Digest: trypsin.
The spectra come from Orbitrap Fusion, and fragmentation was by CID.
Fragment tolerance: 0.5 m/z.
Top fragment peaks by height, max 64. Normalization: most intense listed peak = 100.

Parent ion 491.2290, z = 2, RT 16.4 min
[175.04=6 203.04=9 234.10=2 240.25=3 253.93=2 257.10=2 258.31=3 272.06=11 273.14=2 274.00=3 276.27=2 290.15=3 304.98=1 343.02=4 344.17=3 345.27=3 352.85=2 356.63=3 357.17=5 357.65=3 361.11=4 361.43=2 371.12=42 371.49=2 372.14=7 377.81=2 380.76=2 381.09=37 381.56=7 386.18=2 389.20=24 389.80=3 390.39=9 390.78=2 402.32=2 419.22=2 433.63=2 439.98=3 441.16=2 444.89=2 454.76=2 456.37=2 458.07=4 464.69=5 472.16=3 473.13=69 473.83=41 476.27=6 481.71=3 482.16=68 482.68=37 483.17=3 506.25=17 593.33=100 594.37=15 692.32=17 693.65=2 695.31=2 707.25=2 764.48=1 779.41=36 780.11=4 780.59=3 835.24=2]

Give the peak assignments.
y(4) (419.22), y(5) +S (506.25), y(6) +S (593.33), y(7) +V (692.32), y(8) +S (779.41), b(2) +DS (203.04), b(3) +S (290.15), b(4) +V (389.20), b(5) +S (476.27), b(3)-H2O (272.06), b(4)-H2O (371.12), a(2) (175.04), a(4) (361.11), precursor-H2O++ (482.16), y(6) 13C (594.37)

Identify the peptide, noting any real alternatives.
DSSVSSNSAK (confidence 99%)

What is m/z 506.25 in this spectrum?
Assignment for m/z 506.25: y(5), i.e. the last 5 residues (SNSAK), charge 1+.